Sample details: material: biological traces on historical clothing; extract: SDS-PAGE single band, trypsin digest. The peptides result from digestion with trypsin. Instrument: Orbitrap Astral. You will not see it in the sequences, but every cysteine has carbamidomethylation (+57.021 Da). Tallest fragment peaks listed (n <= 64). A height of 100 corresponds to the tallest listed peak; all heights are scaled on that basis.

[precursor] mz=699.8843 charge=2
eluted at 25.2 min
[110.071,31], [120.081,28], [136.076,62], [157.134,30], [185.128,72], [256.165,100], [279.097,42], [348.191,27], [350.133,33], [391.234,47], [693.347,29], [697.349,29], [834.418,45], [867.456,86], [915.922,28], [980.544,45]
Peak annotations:
- 256.165: b3
- 867.456: y8
- 185.128: b2
- 136.076: immonium Y
- 980.544: y9
- 157.134: a2
- 697.349: y6
- 348.191: internal AYI
Top hit: LAAYIGLTQYSAK
Estimated probability: 0.90
Other possibilities: -
Modified residues: none
Explained intensity: 61%
Bonds covered: 5 of 12
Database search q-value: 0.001
Precursor neutral mass: 1397.754 Da
Residues the ladder does not order: L1-A2, G6-L7, T8-K13